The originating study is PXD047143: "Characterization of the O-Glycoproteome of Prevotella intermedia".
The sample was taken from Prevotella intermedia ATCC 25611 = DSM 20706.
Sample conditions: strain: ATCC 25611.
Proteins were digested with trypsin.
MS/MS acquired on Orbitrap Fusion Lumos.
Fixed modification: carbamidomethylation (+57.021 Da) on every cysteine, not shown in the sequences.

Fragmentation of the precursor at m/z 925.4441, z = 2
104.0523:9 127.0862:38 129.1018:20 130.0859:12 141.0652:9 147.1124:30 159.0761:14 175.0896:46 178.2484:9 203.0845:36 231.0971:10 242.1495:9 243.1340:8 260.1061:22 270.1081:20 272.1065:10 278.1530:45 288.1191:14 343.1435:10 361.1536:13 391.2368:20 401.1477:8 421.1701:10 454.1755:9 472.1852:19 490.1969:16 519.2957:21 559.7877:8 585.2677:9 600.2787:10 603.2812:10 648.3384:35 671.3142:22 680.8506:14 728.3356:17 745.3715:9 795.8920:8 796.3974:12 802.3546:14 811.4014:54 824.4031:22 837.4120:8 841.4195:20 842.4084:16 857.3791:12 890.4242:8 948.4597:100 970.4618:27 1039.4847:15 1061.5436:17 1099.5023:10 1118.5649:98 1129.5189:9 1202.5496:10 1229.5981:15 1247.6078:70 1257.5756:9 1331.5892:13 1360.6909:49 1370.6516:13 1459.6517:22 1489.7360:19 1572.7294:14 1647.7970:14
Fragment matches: none made
Interpretation: no confident match